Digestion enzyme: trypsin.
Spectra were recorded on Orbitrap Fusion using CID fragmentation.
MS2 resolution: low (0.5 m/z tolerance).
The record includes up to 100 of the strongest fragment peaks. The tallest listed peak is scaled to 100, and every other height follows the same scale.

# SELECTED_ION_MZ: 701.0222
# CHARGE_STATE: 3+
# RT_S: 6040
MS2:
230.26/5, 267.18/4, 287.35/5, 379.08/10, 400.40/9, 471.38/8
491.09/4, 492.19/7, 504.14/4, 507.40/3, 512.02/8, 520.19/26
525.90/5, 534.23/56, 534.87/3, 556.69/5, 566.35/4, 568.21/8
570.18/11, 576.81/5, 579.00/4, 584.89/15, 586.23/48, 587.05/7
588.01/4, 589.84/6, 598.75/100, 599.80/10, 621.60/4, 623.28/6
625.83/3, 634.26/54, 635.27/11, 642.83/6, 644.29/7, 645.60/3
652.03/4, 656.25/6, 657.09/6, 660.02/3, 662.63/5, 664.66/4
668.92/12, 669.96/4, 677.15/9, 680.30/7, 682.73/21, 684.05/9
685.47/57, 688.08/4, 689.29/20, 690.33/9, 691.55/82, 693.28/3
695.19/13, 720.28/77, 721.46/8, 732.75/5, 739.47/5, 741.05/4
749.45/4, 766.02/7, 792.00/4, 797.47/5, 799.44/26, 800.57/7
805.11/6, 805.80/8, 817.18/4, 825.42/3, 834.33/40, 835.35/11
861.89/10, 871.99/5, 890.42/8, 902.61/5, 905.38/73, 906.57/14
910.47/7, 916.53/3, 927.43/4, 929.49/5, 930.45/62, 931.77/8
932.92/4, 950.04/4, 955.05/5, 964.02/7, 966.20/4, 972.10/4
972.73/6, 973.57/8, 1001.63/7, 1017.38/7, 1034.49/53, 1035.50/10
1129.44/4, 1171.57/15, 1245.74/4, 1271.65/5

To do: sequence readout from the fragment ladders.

The precursor has m/z 701.0222 and charge 3+, which gives a neutral mass of 2100.045 Da.

Starting from water plus a proton (19.018), the y series reads from the C-terminus:
y? 379.08: +360.06 = unidentified residues
y? 492.19: +113.11 = L/I
y? 623.28: +131.09 = M
y? 720.28: +97.00 = P
y? 834.33: +114.05 = N
y? 905.38: +71.05 = A
y? 1034.49: +129.11 = E
y? 1171.57: +137.08 = H
MH+ minus the last y ion: 929.48 = unidentified residues

b-ion ladder, read starting at the N-terminus, from a single proton (1.007):
b2 471.38: +470.37 = a gap that may be L/I + Q, after taking off the terminal +229.16 (this step gives no order)
b3 570.18: +98.80 = V
b4 685.47: +115.29 = D
b5 799.44: +113.97 = N
b6 930.45: +131.01 = M

Result: [470.37]VDNMHEANPML[360.06], incomplete where a mass is shown. Any L could be I.

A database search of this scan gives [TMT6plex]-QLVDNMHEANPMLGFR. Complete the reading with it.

470.37 = [TMT6plex]-QL (calculated 470.306)
360.06 = GFR (calculated 360.191)
Peptide mass: 2100.045 Da (calculated).

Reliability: 99%
Marked peaks: 379.08: y3+; 492.19: y4+; 623.28: y5+; 720.28: y6+; 834.33: y7+; 905.38: y8+; 1034.49: y9+; 1171.57: y10+; 586.23: y10++; 471.38: b2+; 570.18: b3+; 685.47: b4+; 799.44: b5+; 400.40: b5++; 930.45: b6+; 534.23: b7++; 598.75: b8++; 634.26: b9++; 691.55: b10++; 805.80: b12++; 861.89: b13++; 890.42: b14++; 964.02: b15++; 682.73: b10-NH3++ or b10-H2O++; 695.19: precursor-H2O+++; 721.46: y6+ isotope; 800.57: b5+ isotope; 835.35: y7+ isotope; 906.57: y8+ isotope; 1035.50: y9+ isotope